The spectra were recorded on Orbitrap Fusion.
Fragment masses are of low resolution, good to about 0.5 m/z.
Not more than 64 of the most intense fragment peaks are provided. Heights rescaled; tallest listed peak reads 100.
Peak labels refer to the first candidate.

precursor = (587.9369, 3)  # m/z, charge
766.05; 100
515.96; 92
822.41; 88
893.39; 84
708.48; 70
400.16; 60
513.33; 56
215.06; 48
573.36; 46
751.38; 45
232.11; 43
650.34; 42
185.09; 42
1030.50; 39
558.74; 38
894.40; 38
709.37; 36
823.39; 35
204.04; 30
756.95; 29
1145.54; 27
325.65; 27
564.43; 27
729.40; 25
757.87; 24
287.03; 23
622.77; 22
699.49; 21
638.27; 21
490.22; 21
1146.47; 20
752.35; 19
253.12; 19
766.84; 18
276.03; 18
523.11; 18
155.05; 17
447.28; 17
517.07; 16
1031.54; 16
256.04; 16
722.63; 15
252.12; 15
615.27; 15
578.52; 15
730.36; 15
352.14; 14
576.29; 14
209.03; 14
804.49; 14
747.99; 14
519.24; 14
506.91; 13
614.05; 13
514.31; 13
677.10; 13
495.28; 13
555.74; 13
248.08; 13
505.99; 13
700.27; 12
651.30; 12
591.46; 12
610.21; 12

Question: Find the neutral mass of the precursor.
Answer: A neutral mass of 1760.789 Da follows from (m/z − 1.00728) × 3.

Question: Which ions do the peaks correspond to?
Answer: y1 +R(+10) (185.09), y3 +TN (400.16), y4 +I (513.33), y5 +H (650.34), y5++ (325.65), y6 +T (751.38), y7 +A (822.41), y8 +A (893.39), y8++ (447.28), y9 +H (1030.50), y9++ (515.96), y10 +D (1145.54), y10++ (573.36), y11++ +V (622.77), y13++ +GN (708.48), y14++ +D (766.05), b2 +AC(cam) (232.11), y4-H2O (495.28), y13-H2O++ (699.49), y14-H2O++ (756.95), a2 (204.04), y10-H2O++ or y15+++ (564.43), y4 M+1 (514.31), y5 M+1 (651.30), y6 M+1 (752.35), y7 M+1 (823.39), y8 M+1 (894.40), y9 M+1 (1031.54), y10 M+1 (1146.47)

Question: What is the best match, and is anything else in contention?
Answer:
  AC(cam)DGNVDHAATHITNR(+10)	99%

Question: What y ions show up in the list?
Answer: y1, y3, y4, y5, y6, y7, y8, y9, y10, y11, y13 and y14.